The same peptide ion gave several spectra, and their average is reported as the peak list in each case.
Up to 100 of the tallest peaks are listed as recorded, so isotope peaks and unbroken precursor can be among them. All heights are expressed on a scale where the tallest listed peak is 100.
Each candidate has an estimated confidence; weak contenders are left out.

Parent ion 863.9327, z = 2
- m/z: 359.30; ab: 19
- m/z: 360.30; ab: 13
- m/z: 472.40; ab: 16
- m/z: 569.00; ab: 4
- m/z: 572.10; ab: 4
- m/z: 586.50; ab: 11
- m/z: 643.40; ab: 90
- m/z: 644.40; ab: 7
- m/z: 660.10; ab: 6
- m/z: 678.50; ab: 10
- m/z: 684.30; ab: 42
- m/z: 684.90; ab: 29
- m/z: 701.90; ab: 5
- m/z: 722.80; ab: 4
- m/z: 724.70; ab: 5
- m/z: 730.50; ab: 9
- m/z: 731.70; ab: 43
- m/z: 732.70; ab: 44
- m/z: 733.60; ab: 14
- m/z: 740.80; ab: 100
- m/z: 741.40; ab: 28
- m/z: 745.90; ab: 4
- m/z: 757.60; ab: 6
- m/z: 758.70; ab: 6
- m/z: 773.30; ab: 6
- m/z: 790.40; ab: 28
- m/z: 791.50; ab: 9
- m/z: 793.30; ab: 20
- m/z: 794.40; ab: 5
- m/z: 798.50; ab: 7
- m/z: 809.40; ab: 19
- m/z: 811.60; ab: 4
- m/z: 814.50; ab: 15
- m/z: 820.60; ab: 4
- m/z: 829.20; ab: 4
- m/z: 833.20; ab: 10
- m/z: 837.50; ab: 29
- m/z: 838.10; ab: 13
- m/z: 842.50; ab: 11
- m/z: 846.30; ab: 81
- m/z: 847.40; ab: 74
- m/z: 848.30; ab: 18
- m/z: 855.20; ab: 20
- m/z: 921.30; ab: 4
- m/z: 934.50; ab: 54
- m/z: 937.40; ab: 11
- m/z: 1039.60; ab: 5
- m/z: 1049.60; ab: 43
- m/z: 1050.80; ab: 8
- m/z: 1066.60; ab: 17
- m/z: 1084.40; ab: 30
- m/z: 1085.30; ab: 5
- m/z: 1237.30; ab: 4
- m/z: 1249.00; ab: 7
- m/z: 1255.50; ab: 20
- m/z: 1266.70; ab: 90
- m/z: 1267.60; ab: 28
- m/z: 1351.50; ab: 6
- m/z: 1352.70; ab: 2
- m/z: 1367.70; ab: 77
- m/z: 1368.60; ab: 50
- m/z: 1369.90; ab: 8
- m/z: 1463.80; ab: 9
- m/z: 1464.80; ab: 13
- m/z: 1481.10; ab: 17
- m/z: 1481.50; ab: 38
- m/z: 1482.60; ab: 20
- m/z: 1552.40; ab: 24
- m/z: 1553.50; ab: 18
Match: VFITGC[Carbamidomethyl]DSGFGNLLAR
Conf.: 99%
Modified residues: carbamidomethylation on C6 | Calculated mass: 1725.8508 Da | Bonds covered: 12 of 15
Identified fragments: y3 359.30 | y4 472.40 | y5 586.50 | y6 643.40 | y7 790.40 | y8 847.40 | y9 934.50 | y10 1049.60 | y12 1266.70 | y13 1367.70 | y13 2+ 684.30 | y14 2+ 740.80 | y15 2+ 814.50 | b7 793.30 | b9 937.40 | b10 1084.40 | b12 1255.50 | y7-NH3 773.30 | b13-NH3 1351.50 | parent-H2O 2+ 855.20 | y6 13C 644.40 | y7 13C 791.50 | b7 13C 794.40 | y8 13C 848.30 | b10 13C 1085.30 | y12 13C 1267.60 | b13-NH3 13C 1352.70

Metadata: This one is from Rattus norvegicus. Fragmentation technique: CID. Expect fragment mass errors of up to 0.5 m/z.